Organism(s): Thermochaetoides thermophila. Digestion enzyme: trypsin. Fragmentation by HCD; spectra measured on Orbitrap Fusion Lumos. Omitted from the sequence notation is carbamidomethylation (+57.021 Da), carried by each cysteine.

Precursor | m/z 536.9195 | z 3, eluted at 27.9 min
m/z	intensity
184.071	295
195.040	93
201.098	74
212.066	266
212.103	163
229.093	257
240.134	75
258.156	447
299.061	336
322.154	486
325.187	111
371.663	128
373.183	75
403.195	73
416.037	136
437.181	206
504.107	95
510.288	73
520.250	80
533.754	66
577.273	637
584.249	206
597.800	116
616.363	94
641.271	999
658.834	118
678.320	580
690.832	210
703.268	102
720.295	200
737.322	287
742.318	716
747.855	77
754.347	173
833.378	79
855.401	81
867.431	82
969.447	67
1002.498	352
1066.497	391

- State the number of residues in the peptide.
  14 amino acid residues.

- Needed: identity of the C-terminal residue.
  The residue is arginine (R).

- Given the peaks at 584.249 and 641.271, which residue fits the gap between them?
  Subtraction gives 57.022, which matches the residue mass of glycine (G) (57.021).

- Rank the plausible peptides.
  NNGEKPNITGFDM[+15.9949]R
Conf.: almost certain, 99%

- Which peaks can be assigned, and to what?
  201.098 (a2), 212.066 (b2-NH3), 212.103 (int PN), 229.093 (b2), 258.156 (y2-CH4SO), 322.154 (y2), 325.187 (int PNI), 371.663 (y6^2), 373.183 (y3-CH4SO), 437.181 (y3), 520.250 (y4-CH4SO), 533.754 (y9^2), 577.273 (y5-CH4SO), 584.249 (y4), 597.800 (y10^2), 641.271 (y5), 658.834 (y12-CH4SO^2), 678.320 (y6-CH4SO), 690.832 (y12^2), 737.322 (b7-NH3), 742.318 (y6), 747.855 (y13^2), 754.347 (b7), 855.401 (y7), 867.431 (b8), 969.447 (y8), 1002.498 (y9-CH4SO), 1066.497 (y9)

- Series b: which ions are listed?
  b2, b7 and b8.

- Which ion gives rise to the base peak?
  The m/z 641.271 peak is y5, meaning the last 5 residues (GFDMR), charge 1+.

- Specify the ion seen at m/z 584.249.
  m/z 584.249, ion y4, the last 4 residues (FDMR), charge 1+.